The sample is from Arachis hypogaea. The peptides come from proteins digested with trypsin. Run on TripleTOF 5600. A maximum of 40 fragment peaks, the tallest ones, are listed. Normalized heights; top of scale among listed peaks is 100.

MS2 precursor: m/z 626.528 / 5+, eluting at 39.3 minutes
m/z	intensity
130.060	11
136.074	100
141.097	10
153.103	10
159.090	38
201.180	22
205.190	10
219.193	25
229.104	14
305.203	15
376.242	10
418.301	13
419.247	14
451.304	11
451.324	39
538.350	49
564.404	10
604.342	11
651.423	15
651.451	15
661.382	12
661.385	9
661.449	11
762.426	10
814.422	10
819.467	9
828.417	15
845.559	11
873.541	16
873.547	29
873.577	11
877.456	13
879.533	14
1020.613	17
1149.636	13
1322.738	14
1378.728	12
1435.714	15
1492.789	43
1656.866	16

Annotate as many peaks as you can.
- Y immonium, 136.074
- W immonium, 159.090
- y1, 451.324
- y2, 538.350
- y3, 651.423
- b3, 661.385
- b13++, 828.417
- b5, 873.547
- y5, 879.533
- b6, 1020.613
- b7, 1149.636
- b10, 1378.728
- b12, 1492.789

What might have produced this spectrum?
(itraq8)-RAEIVFEGDGGGYYAWSSPMLSK(itraq8)
Chance of being right: 99%

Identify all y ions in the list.
y1, y2, y3 and y5.

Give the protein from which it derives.
Cupin type-1 domain-containing protein (Ahy_B03g062349, A0A444ZU18), residues 9 to 31.

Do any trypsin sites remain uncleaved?
Missed cleavage count: 1; located after R1.